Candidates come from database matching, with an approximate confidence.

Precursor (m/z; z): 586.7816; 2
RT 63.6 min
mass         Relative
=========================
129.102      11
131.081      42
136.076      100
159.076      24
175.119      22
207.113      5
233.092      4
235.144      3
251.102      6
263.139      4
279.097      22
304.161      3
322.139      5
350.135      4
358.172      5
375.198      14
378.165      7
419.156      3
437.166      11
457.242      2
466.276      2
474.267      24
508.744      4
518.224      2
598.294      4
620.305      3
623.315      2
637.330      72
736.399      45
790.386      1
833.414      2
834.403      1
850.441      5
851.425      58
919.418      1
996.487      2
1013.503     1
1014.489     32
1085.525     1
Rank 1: SAYN[Deamidated]VYVAER
How sure: high
Next best: nothing close
Chemical formula: C52H77N13O18 | Error: -2.0 ppm | Bonds covered: 9 of 9 | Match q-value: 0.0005 | From protein: Transcription factor A, mitochondrial (TFAM, Q00059) | Position in protein: 160-169 | Neutral mass: 1171.549 Da | Order taken from the database: none
Matched peaks: a2 (131.081), imm Y (136.076), b2 (159.076), y1 (175.119), internal VY-CO (235.144), internal YN[Deamidated]-CO (251.102), internal VY (263.139), internal YN[Deamidated] (279.097), y2 (304.161), b3 (322.139), internal AYN[Deamidated] (350.135), y3-NH3 (358.172), y3 (375.198), internal YN[Deamidated]V (378.165), b4-H2O (419.156), b4 (437.166), y4-NH3 (457.242), y4 (474.267), b5-H2O (518.224), y5-NH3 (620.305), y5 (637.330), y6 (736.399), y7-H2O (833.414), y7-NH3 (834.403), y7 (851.425), y8-H2O (996.487), y8 (1014.489), y9 (1085.525)

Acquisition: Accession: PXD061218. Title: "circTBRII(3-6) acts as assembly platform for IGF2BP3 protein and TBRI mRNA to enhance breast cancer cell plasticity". Organism(s): Homo sapiens. The sample: strain: MDA-MB-231; material: cell lysate; extract: RNA pull-down with biotinylated antisense probe, on-bead tryptic digest. The sample was digested using trypsin. Instrument: Orbitrap Exploris 480; fragmentation: HCD.